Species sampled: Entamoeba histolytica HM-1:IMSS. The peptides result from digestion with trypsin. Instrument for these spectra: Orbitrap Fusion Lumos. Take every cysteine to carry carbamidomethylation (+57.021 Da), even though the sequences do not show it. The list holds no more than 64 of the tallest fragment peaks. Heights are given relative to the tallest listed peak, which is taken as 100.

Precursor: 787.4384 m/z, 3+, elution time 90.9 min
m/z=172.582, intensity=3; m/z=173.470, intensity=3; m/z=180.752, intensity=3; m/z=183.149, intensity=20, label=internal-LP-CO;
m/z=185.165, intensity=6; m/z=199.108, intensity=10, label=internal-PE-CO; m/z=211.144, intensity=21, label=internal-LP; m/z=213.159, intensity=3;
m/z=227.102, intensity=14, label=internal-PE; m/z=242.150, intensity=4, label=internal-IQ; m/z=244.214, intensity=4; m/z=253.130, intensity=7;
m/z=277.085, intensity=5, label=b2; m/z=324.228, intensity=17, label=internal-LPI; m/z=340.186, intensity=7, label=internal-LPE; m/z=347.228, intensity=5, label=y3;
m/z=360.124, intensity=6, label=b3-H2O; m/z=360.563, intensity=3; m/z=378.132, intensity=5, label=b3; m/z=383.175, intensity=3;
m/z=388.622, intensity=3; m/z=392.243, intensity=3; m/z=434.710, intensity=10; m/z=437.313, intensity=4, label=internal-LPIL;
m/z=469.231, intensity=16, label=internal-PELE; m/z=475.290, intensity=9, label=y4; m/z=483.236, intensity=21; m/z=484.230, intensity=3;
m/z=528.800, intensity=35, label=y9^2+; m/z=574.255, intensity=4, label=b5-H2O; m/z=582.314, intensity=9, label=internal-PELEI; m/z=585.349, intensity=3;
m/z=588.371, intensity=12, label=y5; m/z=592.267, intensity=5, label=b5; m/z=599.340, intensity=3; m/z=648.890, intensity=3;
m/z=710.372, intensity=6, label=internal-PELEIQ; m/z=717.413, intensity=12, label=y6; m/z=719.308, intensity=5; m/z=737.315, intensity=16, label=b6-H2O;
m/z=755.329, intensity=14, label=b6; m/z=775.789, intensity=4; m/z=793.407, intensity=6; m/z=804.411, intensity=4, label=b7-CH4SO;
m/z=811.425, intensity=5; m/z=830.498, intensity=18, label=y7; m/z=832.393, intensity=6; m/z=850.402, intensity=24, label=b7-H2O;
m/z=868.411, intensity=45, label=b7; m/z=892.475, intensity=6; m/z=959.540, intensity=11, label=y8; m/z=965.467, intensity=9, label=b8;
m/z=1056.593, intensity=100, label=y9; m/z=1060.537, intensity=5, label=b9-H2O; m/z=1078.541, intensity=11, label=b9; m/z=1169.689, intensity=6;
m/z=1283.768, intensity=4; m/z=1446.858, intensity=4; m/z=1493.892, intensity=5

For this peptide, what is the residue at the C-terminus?
The residue is lysine (K).

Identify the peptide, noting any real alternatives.
M(ox)ETLTYLPILLPELEIQTVK
ID confidence: 99%

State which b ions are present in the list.
b2, b3, b5, b6, b7, b8 and b9.

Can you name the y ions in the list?
y3, y4, y5, y6, y7, y8 and y9.

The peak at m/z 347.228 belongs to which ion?
m/z 347.228 is labelled y3, which refers to the last 3 residues (TVK), charge 1+.

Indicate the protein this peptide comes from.
HEAT repeat domain containing protein (EHI_124870, C4M981), residues 22 to 41.